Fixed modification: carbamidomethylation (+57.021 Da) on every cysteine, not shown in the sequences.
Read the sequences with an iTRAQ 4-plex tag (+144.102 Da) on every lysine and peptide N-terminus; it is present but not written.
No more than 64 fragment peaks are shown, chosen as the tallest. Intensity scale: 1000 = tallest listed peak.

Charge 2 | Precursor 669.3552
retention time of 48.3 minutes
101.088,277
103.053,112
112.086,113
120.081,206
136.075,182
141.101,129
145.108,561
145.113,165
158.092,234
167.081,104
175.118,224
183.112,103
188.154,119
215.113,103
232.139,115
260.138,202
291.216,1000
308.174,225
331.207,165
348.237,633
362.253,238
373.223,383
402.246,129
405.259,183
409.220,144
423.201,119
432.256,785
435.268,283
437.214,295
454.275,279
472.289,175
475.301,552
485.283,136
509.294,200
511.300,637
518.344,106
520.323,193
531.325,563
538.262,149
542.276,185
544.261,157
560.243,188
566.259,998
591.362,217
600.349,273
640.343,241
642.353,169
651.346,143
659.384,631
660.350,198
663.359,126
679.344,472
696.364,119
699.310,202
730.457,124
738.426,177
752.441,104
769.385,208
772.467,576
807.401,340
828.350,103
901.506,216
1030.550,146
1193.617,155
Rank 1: YEELQVTVGR
Confidence: strong
Calculated monoisotopic mass: 1336.7109 Da; Explained intensity: 46%; Bond coverage: 9 of 9; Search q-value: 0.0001; Source protein: Keratin, type II cytoskeletal 2 epidermal (KRT2, P35908)
Labelled peaks:
* 175.118 = y1 +R
* 232.139 = y2 +G
* 331.207 = y3 +V
* 432.256 = y4 +T
* 531.325 = y5 +V
* 659.384 = y6 +Q
* 772.467 = y7 +L
* 901.506 = y8 +E
* 1030.550 = y9 +E
* 308.174 = b1 +Y
* 437.214 = b2 +E
* 566.259 = b3 +E
* 679.344 = b4 +L
* 807.401 = b5 +Q
* 158.092 = y1-NH3
* 215.113 = y2-NH3
* 642.353 = y6-NH3
* 409.220 = a2
* 538.262 = a3
* 651.346 = a4
* 660.350 = p-H2O²⁺
* 112.086 = immonium R-NH3
* 136.075 = immonium Y
* 145.108 = tag ion

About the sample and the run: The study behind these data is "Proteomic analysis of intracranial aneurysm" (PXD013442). Species: Homo sapiens. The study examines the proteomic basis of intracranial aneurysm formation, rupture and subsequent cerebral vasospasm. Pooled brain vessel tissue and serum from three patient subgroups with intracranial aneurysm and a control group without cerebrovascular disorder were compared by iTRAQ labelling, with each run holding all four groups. Sample conditions: material: brain vessel tissue; groups in itraq mix: control and three intracranial aneurysm subgroups (pooled). Protein digestion was performed with trypsin. Instrument = LTQ Orbitrap; fragmentation = HCD.